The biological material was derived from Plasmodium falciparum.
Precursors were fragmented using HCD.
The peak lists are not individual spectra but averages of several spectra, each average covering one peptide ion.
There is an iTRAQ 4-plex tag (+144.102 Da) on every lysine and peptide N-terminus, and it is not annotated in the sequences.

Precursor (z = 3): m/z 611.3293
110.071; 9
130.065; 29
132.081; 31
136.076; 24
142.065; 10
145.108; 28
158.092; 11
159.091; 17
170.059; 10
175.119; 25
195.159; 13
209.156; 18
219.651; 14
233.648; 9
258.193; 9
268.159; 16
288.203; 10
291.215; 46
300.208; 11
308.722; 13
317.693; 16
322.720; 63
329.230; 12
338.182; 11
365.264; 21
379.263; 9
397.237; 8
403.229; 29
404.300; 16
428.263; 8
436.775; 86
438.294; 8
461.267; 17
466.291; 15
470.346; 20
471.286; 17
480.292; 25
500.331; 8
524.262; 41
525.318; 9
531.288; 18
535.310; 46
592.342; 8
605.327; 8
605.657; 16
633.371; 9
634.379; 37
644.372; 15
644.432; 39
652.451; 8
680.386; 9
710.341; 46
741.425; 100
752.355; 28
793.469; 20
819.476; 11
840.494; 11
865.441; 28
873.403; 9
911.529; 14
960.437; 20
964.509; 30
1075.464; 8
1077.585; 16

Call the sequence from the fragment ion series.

For precursor m/z 611.3293 and charge 3+: neutral mass 1830.966 Da.

Stepping through the y ions from the C-terminus, beginning from water plus a proton (19.018):
y1 175.119: +156.101 = R
y2 338.182: +163.063 = Y
y3 524.262: +186.080 = W
y4 710.341: +186.079 = W
y5 873.403: +163.062 = Y
y6 960.437: +87.034 = S
y7 1075.464: +115.027 = D
From the end of the y ladder to the whole peptide (MH+): 756.51 = a gap (residues unknown)

Sequence with mass gaps: (756.51 Da)DSYWWYR.

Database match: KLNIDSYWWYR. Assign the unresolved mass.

The gap of 756.51 is (+144.10)-K(+144.10)LNI, calculated 756.510.
Whole peptide: calculated 1830.966 Da, measured 1830.966.

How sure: 0.99
Identified fragments: y(1) at 175.12 | y(2) at 338.18 | y(3) at 524.26 | y(4) at 710.34 | y(5) at 873.40 | y(6) at 960.44 | y(7) at 1075.46 | b(1)²⁺ at 209.16 | b(3) at 644.43 | b(3)²⁺ at 322.72 | b(4)²⁺ at 379.26 | b(5)²⁺ at 436.78 | b(6)²⁺ at 480.29 | y(1)-NH3 at 158.09 | b(5)-NH3²⁺ at 428.26 | b(6)-H2O²⁺ at 471.29 | precursor-H2O³⁺ at 605.33 | precursor-NH3³⁺ at 605.66 | Imm-Y at 136.08 | Imm-W at 159.09 | intact tag at 145.11